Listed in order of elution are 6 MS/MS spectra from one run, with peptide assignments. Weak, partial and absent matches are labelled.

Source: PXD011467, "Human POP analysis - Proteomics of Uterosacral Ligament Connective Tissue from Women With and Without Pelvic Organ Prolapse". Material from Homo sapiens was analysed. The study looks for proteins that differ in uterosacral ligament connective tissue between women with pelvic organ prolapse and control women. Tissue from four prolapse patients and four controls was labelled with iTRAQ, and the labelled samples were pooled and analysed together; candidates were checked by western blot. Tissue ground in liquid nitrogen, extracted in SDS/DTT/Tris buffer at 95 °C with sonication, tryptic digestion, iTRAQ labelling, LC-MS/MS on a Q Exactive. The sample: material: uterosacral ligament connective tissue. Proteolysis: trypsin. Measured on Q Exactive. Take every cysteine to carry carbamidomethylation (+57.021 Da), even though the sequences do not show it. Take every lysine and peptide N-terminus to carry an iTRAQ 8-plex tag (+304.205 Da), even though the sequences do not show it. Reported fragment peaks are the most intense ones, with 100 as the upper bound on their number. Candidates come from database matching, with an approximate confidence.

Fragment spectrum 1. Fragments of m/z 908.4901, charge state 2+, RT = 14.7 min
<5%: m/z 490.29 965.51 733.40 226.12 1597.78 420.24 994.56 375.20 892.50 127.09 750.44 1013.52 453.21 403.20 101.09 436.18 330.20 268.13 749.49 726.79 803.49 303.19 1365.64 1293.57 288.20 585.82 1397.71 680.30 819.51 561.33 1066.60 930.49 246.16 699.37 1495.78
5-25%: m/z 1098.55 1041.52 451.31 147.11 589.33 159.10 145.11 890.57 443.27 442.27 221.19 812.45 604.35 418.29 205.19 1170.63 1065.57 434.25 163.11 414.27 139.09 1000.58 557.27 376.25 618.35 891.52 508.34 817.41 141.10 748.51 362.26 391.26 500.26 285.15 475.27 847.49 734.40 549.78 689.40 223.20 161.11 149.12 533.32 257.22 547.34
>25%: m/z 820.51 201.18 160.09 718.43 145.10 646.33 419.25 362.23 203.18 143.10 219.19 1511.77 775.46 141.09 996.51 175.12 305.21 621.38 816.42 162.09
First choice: GGP(ox)GGP(ox)GPQGPP(ox)GK
Probability: 75%
Interpreted peaks: y4 = 718.43; b5 = 646.33; b2 = 419.25; b1 = 362.23; y5 = 775.46; tag ion = 305.21; y3 = 621.38; b7 = 816.42; b10 = 1098.55; b9 = 1041.52; y1 = 451.31; b4 = 589.33; y3-NH3 = 604.35; y9 = 1170.63; y7 = 1000.58; a5 = 618.35; y2 = 508.34; a2 = 391.26; a9 = 1013.52; int P(ox)GP = 268.13; y9++ = 585.82; y12 = 1397.71; a4 = 561.33; y12++ = 699.37

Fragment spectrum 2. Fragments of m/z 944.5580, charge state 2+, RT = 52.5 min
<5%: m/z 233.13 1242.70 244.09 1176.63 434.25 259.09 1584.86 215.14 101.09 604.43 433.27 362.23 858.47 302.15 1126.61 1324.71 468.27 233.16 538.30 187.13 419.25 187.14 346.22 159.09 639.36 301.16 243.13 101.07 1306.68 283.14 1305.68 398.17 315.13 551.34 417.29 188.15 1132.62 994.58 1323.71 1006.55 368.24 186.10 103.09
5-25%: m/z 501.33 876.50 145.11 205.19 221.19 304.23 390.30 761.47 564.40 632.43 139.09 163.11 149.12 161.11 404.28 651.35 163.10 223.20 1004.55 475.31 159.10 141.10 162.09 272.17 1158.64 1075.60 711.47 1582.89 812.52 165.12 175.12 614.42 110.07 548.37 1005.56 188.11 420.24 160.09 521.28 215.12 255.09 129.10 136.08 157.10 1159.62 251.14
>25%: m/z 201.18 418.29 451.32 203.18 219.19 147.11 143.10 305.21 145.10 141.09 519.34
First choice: LTLEDQATFIK isolated at M+1
Probability: 99%
Formula: C72[13C]14H143N19[15N]2O25; Matched intensity: 34%; Bond coverage: 10 of 10
Interpreted peaks: b1 = 418.29; y1 = 451.32; tag ion = 305.21; b2 = 519.34; b2-H2O = 501.33; b5 = 876.50; a1 = 390.30; b4 = 761.47; y2 = 564.40; b3 = 632.43; b6 = 1004.55; b8-H2O = 1158.64; b7 = 1075.60; y3 = 711.47; y4 = 812.52; b3-H2O = 614.42; b8-NH3 = 1159.62; b8 = 1176.63; a3 = 604.43; b9 isotope = 1324.71; Imm-Q = 101.07; b9-NH3 = 1306.68; b9-H2O = 1305.68; y6-NH3 = 994.58; b9 = 1323.71

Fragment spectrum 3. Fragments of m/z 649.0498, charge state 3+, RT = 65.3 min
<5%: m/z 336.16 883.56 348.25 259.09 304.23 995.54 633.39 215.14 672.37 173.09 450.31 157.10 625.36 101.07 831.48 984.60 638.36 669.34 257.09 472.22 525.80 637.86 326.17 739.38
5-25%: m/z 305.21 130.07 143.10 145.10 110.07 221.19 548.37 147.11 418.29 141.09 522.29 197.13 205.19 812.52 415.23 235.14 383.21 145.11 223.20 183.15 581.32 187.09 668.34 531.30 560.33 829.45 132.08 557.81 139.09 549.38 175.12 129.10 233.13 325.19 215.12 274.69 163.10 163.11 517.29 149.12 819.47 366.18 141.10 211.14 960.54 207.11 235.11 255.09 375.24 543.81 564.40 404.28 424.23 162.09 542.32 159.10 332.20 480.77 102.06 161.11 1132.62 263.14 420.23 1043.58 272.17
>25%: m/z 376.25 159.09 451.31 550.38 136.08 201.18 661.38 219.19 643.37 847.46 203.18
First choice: APSTWLTAYVVK isolated at M+1
Probability: 99%
Formula: C78[13C]14H146N20[15N]2O23; Matched intensity: 50%; Bond coverage: 9 of 11
Interpreted peaks: b1 = 376.25; Imm-W = 159.09; y1 = 451.31; y2 = 550.38; Imm-Y = 136.08; b4 = 661.38; b4-H2O = 643.37; b5 = 847.46; tag ion = 305.21; int LT-H2O = 197.13; y4 = 812.52; int YV-CO = 235.14; b3 = 560.33; b5-H2O = 829.45; a5 = 819.47; b6 = 960.54; int AY-CO = 207.11; int AY = 235.11; b3-H2O = 542.32; b8 = 1132.62; int YV = 263.14; b7-H2O = 1043.58; int TAY = 336.16; y5 = 883.56; a1 = 348.25; y8-H2O++ = 633.39; int LT = 215.14; int TA = 173.09; y6 = 984.60; int PSTW = 472.22

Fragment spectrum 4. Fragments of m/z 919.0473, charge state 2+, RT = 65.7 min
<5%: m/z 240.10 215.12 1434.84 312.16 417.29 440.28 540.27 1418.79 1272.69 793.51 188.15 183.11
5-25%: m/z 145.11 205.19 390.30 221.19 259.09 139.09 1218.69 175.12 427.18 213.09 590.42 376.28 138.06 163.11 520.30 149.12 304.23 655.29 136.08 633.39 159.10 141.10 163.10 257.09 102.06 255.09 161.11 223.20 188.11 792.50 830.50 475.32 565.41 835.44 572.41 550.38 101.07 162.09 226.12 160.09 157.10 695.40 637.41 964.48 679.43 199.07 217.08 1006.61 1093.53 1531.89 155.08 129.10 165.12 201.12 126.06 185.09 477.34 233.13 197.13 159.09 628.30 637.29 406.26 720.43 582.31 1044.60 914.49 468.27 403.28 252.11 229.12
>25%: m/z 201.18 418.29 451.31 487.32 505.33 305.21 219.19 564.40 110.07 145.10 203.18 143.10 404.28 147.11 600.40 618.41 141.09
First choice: ISIPDVDLDLK isolated at M+1
Probability: 99%
Formula: C69[13C]14H142N18[15N]2O25; Matched intensity: 36%; Bond coverage: 8 of 10
Interpreted peaks: b1 = 418.29; y1 = 451.31; b2-H2O = 487.32; b2 = 505.33; tag ion = 305.21; y2 = 564.40; b3-H2O = 600.40; b3 = 618.41; a1 = 390.30; y8 = 1218.69; int PDVD = 427.18; a3 = 590.42; int PDVDLD = 655.29; b5 = 830.50; y3 = 679.43; y6 = 1006.61; a2 = 477.34; b7 = 1044.60; int PDV = 312.16; y10 = 1418.79; b9 = 1272.69

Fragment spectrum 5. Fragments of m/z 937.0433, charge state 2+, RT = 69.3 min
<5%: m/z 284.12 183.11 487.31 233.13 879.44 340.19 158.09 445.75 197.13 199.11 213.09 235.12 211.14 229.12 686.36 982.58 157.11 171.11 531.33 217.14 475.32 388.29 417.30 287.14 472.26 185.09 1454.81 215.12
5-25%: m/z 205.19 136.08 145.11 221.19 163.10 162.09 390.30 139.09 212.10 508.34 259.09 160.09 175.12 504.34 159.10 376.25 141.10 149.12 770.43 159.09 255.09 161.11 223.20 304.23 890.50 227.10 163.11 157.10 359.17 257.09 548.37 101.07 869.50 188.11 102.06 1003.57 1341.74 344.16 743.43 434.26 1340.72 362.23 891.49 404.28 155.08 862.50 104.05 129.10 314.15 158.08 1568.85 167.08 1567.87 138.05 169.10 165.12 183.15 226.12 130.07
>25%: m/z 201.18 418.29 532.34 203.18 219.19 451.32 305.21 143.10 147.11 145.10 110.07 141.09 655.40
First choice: LNPNFLVDFGK isolated at M+1
Probability: 99%
Formula: C74[13C]14H138N20[15N]2O22; Matched intensity: 27%; Bond coverage: 9 of 10
Interpreted peaks: b1 = 418.29; b2 = 532.34; y1 = 451.32; tag ion = 305.21; y3 = 655.40; a1 = 390.30; y2 = 508.34; a2 = 504.34; y4 = 770.43; b5 = 890.50; int PNF = 359.17; y5 = 869.50; b6 = 1003.57; b4 = 743.43; y6 = 982.58

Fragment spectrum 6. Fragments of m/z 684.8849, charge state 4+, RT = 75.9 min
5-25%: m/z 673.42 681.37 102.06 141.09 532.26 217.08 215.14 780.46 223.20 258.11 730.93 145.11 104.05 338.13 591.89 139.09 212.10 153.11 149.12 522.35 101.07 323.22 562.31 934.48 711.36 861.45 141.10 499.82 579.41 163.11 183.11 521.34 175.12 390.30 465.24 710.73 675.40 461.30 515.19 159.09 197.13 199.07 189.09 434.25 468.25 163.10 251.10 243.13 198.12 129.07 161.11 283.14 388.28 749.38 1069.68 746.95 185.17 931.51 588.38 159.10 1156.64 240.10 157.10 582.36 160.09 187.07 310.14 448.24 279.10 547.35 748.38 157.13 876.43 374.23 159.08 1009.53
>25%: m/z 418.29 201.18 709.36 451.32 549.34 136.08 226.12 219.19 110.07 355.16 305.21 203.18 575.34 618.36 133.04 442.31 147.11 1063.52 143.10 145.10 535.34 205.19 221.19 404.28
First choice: LMCPQEIVDYIADKK isolated at M+1
Probability: 99%
Formula: C101[13C]21H203N28[15N]3O34S2; Matched intensity: 41%; Bond coverage: 13 of 14
Interpreted peaks: b1 = 418.29; b3 = 709.36; y1 = 451.32; b2 = 549.34; Imm-Y = 136.08; int PQE = 355.16; tag ion = 305.21; Imm-C(cam) = 133.04; y2++ = 442.31; b6 = 1063.52; y4++ = 535.34; y6++ = 673.42; a3 = 681.37; Imm-E = 102.06; y8++ = 780.46; y7++ = 730.93; Imm-M = 104.05; y5++ = 591.89; Imm-Q = 101.07; b5 = 934.48; y3++ = 499.82; a2 = 521.34; a1 = 390.30; int CPQE = 515.19; int PQEI = 468.25; y4 = 1069.68